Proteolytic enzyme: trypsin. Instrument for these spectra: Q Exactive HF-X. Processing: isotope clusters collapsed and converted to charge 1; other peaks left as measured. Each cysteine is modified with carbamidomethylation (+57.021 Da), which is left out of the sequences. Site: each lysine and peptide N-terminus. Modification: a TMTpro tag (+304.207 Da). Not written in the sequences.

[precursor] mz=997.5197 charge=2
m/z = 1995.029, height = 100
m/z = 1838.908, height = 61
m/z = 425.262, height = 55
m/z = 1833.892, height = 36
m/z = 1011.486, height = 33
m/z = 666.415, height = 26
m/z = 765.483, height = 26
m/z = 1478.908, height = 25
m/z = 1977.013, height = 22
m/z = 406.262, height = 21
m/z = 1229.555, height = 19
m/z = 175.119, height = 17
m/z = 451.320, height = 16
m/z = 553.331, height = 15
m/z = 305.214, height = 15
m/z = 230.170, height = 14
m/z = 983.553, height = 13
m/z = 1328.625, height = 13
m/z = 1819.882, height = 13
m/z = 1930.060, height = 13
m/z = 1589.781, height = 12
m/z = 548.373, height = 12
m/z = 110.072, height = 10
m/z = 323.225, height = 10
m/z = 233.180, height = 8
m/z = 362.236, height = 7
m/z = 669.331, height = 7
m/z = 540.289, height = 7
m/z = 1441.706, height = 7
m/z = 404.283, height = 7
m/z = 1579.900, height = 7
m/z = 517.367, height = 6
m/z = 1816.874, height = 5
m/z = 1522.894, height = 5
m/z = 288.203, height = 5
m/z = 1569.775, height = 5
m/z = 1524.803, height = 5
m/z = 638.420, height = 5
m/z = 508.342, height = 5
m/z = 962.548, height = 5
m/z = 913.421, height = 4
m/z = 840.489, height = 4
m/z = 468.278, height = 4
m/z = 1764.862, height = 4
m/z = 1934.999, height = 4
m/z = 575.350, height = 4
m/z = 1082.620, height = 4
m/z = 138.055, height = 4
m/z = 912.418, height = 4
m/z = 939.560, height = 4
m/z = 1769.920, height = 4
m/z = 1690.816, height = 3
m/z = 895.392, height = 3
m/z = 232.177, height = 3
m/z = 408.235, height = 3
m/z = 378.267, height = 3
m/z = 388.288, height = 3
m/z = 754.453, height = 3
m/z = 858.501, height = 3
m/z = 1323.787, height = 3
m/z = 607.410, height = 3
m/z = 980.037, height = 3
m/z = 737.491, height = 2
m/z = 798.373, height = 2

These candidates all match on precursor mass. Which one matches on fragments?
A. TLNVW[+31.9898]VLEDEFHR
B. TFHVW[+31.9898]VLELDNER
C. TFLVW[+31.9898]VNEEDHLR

C, i.e. TFLVW[+31.9898]VNEEDHLR.

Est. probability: 90%
Matched peaks: 110.072 -> immonium H; 175.119 -> y1; 288.203 -> y2; 305.214 -> intact tag; 378.267 -> a1; 406.262 -> b1; 408.235 -> y3-NH3; 425.262 -> y3; 540.289 -> y4; 553.331 -> b2; 638.420 -> a3; 666.415 -> b3; 669.331 -> y5; 737.491 -> a4; 765.483 -> b4; 798.373 -> y6; 895.392 -> y7-NH3; 912.418 -> y7; 983.553 -> b5; 1011.486 -> y8; 1082.620 -> b6; 1229.555 -> y9; 1328.625 -> y10; 1441.706 -> y11; 1569.775 -> b10